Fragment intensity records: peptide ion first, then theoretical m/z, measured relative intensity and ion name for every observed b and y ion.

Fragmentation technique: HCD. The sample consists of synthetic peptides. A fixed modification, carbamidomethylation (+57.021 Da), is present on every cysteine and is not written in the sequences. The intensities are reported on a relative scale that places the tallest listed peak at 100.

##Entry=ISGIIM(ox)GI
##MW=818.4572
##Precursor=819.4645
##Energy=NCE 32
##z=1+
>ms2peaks
(189.1234, 3.0) y2; (201.1234, 7.0) b2; (258.1448, 50.0) b3; (336.1588, 94.0) y3; (371.2289, 100.0) b4; (449.2428, 54.0) y4;
(484.3130, 18.0) b5; (619.3484, 4.0) y6; (631.3484, 9.0) b6; (688.3698, 6.0) b7; (706.3804, 5.0) y7
//

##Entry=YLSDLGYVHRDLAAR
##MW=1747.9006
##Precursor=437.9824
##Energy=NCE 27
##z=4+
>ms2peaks
(175.1190, 3.0) y1; (277.1547, 8.0) b2; (313.1824, 2.0) y8³⁺; (317.1932, 2.0) y3; (351.2063, 5.0) y6²⁺; (367.5368, 2.0) y9³⁺;
(386.5440, 5.0) y10³⁺; (419.7357, 22.0) y7²⁺; (424.2387, 15.0) y11³⁺; (430.2773, 5.0) y4; (462.5810, 4.0) y12³⁺; (469.2700, 27.0) y8²⁺;
(479.2137, 3.0) b4; (491.5917, 21.0) y13³⁺; (529.2864, 4.0) y14³⁺; (545.3042, 2.0) y5; (550.8016, 21.0) y9²⁺; (579.3123, 100.0) y10²⁺;
(635.8544, 57.0) y11²⁺; (649.3192, 2.0) b6; (693.3679, 31.0) y12²⁺; (736.8839, 22.0) y13²⁺
//

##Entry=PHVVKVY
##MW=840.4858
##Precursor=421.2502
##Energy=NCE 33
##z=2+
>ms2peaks
(182.0812, 48.0) y1; (235.1190, 100.0) b2; (281.1496, 9.0) y2; (330.7132, 8.0) b6²⁺; (334.1874, 26.0) b3; (372.7238, 41.0) y6²⁺;
(409.2445, 14.0) y3; (433.2558, 20.0) b4; (508.3130, 9.0) y4; (561.3508, 10.0) b5; (607.3813, 7.0) y5; (660.4191, 2.0) b6;
(744.4403, 5.0) y6
//

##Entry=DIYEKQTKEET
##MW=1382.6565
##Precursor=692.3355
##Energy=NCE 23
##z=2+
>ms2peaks
(120.0655, 3.0) y1; (229.1183, 14.0) b2; (249.1081, 5.0) y2; (378.1507, 8.0) y3; (392.1816, 8.0) b3; (432.2271, 2.0) y7²⁺;
(496.7484, 4.0) y8²⁺; (503.7638, 1.0) b8²⁺; (506.2457, 7.0) y4; (521.2242, 10.0) b4; (568.2852, 22.0) b9²⁺; (578.2800, 49.0) y9²⁺;
(607.2933, 7.0) y5; (632.8064, 100.0) b10²⁺; (634.8221, 18.0) y10²⁺; (649.3192, 3.0) b5; (735.3519, 9.0) y6; (777.3777, 6.0) b6;
(863.4469, 11.0) y7; (878.4254, 6.0) b7; (992.4895, 8.0) y8; (1006.5204, 10.0) b8; (1135.5630, 6.0) b9; (1155.5529, 7.0) y9
//

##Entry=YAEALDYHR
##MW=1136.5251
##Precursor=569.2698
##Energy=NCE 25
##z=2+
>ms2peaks
(175.1190, 16.0) y1; (235.1077, 100.0) b2; (312.1779, 12.0) y2; (352.1797, 3.0) y5²⁺; (364.1503, 45.0) b3; (387.6983, 8.0) y6²⁺;
(435.1874, 31.0) b4; (452.2196, 63.0) y7²⁺; (475.2412, 27.0) y3; (487.7382, 50.0) y8²⁺; (548.2715, 8.0) b5; (590.2681, 61.0) y4;
(663.2985, 5.0) b6; (703.3522, 53.0) y5; (774.3893, 59.0) y6; (826.3618, 1.0) b7; (903.4319, 69.0) y7; (963.4207, 4.0) b8;
(974.4690, 18.0) y8
//

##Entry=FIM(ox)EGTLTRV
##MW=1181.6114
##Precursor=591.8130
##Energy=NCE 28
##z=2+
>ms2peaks
(261.1598, 32.0) b2; (274.1874, 5.0) y2; (375.2350, 12.0) y3; (408.1952, 26.0) b3; (461.7368, 46.0) y8²⁺; (488.3191, 14.0) y4;
(518.2788, 18.0) y9²⁺; (533.2735, 6.0) b9²⁺; (537.2377, 5.0) b4; (589.3668, 15.0) y5; (594.2592, 2.0) b5; (646.3882, 60.0) y6;
(775.4308, 68.0) y7; (922.4662, 100.0) y8; (1035.5503, 3.0) y9
//

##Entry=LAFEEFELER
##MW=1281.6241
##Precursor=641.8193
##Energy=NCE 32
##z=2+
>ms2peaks
(175.1190, 21.0) y1; (185.1284, 54.0) b2; (304.1616, 12.0) y2; (332.1969, 12.0) b3; (347.1819, 2.0) y5²⁺; (417.2456, 24.0) y3;
(461.2395, 4.0) b4; (546.2882, 28.0) y4; (549.7587, 5.0) y8²⁺; (590.2820, 3.0) b5; (693.3566, 70.0) y5; (822.3992, 100.0) y6;
(951.4418, 78.0) y7; (1098.5103, 78.0) y8; (1169.5474, 33.0) y9
//

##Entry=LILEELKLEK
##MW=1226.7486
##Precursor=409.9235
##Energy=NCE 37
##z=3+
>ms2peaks
(147.1128, 77.1) y1; (227.1754, 60.8) b2; (276.1554, 43.2) y2; (315.7129, 5.4) y5²⁺; (380.2342, 2.7) y6²⁺; (389.2395, 100.0) y3;
(444.7555, 6.8) y7²⁺; (517.3344, 74.3) y4; (630.4185, 47.3) y5; (759.4611, 52.7) y6; (888.5037, 58.1) y7; (1001.5878, 8.1) y8
//

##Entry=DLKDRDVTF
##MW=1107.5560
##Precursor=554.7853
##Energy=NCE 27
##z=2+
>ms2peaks
(166.0863, 43.6) y1; (229.1183, 13.8) b2; (267.1339, 51.1) y2; (314.6743, 2.1) b5²⁺; (366.2024, 2.1) y3; (372.1878, 13.8) b6²⁺;
(421.7220, 16.0) b7²⁺; (440.7298, 75.5) y7²⁺; (472.2402, 63.8) b4; (497.2718, 100.0) y8²⁺; (628.3413, 3.2) b5; (637.3304, 11.7) y5;
(743.3682, 17.0) b6; (752.3574, 51.1) y6; (842.4366, 45.8) b7; (880.4523, 48.9) y7; (943.4843, 16.0) b8
//